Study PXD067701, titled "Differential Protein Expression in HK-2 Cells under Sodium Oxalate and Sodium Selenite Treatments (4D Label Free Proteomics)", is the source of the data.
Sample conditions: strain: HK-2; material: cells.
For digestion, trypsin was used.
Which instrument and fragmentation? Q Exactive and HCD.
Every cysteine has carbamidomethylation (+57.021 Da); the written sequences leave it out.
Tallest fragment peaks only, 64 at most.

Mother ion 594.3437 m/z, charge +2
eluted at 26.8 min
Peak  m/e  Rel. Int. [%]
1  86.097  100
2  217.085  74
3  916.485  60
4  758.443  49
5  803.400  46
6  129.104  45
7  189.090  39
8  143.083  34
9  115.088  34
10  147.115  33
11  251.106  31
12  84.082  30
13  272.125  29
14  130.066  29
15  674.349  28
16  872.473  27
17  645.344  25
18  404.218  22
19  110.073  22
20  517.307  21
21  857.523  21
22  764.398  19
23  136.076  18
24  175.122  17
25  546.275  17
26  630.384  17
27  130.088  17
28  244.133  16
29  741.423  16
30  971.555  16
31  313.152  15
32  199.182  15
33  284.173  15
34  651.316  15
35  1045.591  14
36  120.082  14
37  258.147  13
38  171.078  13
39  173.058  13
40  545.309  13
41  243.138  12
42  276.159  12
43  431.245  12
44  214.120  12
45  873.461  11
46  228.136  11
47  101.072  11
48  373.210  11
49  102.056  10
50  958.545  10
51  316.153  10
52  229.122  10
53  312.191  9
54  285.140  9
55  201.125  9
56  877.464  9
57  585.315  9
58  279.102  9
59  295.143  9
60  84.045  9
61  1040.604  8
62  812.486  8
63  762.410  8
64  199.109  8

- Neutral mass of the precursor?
  That works out to 1186.673 Da: (m/z − 1.00728) × 2.

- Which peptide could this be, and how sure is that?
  {"AASTVQILGAEK": "firm"}

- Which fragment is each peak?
  84.045 Imm-E-H2O, 84.082 Imm-K-NH3, 86.097 Imm-L/I, 101.072 Imm-Q, 102.056 Imm-E, 115.088 a2, 129.104 y1-H2O, 130.088 y1-NH3, 143.083 b2, 147.115 y1, 258.147 y2-H2O, 276.159 y2, 313.152 b4-H2O, 404.218 y4, 517.307 y5, 630.384 y6, 741.423 y7-NH3, 758.443 y7, 857.523 y8, 958.545 y9, 1045.591 y10

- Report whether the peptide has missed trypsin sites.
  No missed cleavages.